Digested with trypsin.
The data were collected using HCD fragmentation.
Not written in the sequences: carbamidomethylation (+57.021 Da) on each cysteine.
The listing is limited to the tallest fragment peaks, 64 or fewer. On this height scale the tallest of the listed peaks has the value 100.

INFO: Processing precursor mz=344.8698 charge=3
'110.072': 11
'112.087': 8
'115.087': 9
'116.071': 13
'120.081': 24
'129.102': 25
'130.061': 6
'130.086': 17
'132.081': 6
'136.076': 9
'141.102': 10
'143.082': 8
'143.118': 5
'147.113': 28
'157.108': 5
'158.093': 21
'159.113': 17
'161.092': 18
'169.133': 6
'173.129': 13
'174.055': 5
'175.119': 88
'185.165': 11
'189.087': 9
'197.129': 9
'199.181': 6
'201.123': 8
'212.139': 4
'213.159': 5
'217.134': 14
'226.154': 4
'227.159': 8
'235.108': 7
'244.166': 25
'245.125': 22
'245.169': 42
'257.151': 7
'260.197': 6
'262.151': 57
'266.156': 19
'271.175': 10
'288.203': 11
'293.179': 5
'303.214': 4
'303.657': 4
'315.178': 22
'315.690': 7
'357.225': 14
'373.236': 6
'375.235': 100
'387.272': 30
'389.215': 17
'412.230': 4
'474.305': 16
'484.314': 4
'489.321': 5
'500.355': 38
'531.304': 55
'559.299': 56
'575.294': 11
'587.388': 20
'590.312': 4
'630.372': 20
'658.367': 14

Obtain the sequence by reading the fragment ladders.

Neutral precursor mass: 1031.588 Da, from m/z 344.8698 at charge 3+.

Start at 19.018 (water plus a proton) and follow the y series from the C-terminus:
y1 175.119: +156.101 = R
y2 262.151: +87.032 = S
y3 375.235: +113.084 = L/I
y4 474.305: +99.070 = V
Going from the last y ion to the whole peptide (MH+): 558.29 = an unassigned stretch

b ions, from the N-terminus, starting at a proton (1.007):
b? 315.178: +314.171 = a gap, perhaps K + W
b? 412.230: +97.052 = P
b? 559.299: +147.069 = F
b? 658.367: +99.068 = V
(MH+ - H2O) less the final b ion: 356.22 = an unassigned stretch

That gives <gap 314.171>PFVLSR; these steps do not settle the rest. Any L could be I.

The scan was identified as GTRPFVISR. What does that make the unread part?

GTR accounts for the 314.171 gap (calc. 314.170).
The whole peptide comes to 1031.588 Da, against 1031.588 measured.

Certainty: secure
Explained peaks:
175.119 → y1+
262.151 → y2+
375.235 → y3+
474.305 → y4+
315.178 → b3+
158.093 → b3++
412.230 → b4+
559.299 → b5+
658.367 → b6+
157.108 → y1-H2O+
245.125 → y2-NH3+
357.225 → y3-H2O+
531.304 → a5+
630.372 → a6+
112.087 → imm(R-NH3)
120.081 → imm(F)